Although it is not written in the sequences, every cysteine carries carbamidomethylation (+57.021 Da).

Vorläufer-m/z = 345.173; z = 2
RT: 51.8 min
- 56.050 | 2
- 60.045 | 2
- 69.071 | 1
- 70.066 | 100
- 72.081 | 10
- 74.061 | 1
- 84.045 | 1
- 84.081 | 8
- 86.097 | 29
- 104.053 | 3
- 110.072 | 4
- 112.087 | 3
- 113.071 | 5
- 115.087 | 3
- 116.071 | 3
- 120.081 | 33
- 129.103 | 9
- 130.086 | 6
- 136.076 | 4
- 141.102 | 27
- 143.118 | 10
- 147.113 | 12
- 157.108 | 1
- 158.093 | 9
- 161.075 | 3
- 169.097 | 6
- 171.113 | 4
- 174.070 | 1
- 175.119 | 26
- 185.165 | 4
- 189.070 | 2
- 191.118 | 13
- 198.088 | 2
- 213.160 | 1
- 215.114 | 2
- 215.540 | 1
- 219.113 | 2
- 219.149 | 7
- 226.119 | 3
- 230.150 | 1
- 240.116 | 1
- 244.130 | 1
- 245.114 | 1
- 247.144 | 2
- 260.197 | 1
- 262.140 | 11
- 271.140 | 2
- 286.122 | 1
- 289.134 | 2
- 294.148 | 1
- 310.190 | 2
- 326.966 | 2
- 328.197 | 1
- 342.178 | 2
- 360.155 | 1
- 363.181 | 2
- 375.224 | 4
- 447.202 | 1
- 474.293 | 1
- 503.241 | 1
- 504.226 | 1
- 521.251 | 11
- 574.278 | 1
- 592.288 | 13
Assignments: y1 +R = 175.119, y3 +GM = 363.181, y5 +GT = 521.251, y6 +A = 592.288, b2 +PA = 169.097, b3 +G = 226.119, y1-H2O = 157.108, y1-NH3 = 158.093, y2-NH3 = 289.134, y4-NH3 = 447.202, y5-H2O = 503.241, y5-NH3 = 504.226, y6-H2O = 574.278, a2 = 141.102, int GM-CO = 161.075, int GM = 189.070, imm P = 70.066, imm T = 74.061, imm M = 104.053, imm R-NH3 = 112.087
Putative peptide: PAGTGMR
Reliability: fairly confident
Mods: none | Chemical formula: C27H48N10O9S | Intensity explained: 50% | Bonds covered: 5 of 6 | Organism: Staphylococcus aureus | Specificity: one end was not made by the enzyme

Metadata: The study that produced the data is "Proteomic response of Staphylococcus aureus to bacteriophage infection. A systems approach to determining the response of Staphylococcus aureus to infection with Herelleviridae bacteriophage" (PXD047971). Sample: Staphylococcus aureus. Sample conditions: strain: SA191REV (sequence type 239); material: cells; medium: LB. The peptides come from proteins digested with trypsin. Acquired on Q Exactive HF.